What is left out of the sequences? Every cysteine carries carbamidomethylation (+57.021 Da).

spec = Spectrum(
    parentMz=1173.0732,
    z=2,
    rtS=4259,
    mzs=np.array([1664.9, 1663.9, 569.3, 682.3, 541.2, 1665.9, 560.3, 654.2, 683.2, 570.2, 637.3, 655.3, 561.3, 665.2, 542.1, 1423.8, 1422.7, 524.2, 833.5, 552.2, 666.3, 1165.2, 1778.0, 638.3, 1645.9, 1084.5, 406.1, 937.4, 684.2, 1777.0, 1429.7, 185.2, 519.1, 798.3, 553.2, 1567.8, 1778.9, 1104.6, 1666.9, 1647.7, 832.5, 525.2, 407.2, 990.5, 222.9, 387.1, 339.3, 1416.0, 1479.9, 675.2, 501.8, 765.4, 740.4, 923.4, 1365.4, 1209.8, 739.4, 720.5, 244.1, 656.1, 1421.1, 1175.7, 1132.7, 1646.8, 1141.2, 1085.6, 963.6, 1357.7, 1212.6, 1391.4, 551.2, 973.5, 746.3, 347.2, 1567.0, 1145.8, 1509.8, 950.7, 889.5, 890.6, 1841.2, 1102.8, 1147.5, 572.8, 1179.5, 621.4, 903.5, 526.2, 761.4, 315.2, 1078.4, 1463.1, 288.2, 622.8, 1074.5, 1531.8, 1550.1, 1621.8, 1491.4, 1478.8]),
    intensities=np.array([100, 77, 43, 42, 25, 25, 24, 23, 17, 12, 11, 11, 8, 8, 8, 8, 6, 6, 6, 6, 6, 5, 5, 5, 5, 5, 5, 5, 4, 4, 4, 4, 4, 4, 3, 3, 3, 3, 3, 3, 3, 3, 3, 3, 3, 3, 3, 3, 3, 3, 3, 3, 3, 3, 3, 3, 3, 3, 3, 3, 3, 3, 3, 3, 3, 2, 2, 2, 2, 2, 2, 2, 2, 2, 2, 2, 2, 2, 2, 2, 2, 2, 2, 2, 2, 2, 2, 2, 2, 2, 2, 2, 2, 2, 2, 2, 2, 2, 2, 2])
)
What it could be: {"YD(-h2o)GNHIPGSPLQFYVDAINSR": 0.80}
Neutral mass: 2344.132 Da
Labelled peaks: 541.2 [a5] | 551.2 [b5-H2O] | 552.2 [b5-NH3] | 560.3 [y5] | 561.3 [y5 iso1] | 569.3 [b5] | 570.2 [b5 iso1] | 654.2 [a6] | 665.2 [b6-NH3] | 675.2 [y6] | 682.3 [b6] | 683.2 [b6 iso1] | 761.4 [b7-H2O] | 832.5 [y15++] | 923.4 [b9] | 937.4 [y8] | 1084.5 [y9] | 1085.6 [y9 iso1] | 1212.6 [y10] | 1422.7 [y12] | 1509.8 [y13] | 1645.9 [y15-H2O] | 1663.9 [y15] | 1777.0 [y16] | 1778.0 [y16 iso1]

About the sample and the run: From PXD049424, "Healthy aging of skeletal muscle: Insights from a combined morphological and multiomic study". The sample derives from Homo sapiens. Sample conditions: material: skeletal muscle biopsy; clinical group: healthy (no neuromuscular disorder); extract: whole tissue protein lysate, tryptic digest. The peptides result from digestion with trypsin. The measurements used Orbitrap Fusion Lumos as the mass spectrometer and HCD for fragmentation. The fragment scans are low resolution (about ±0.5 m/z).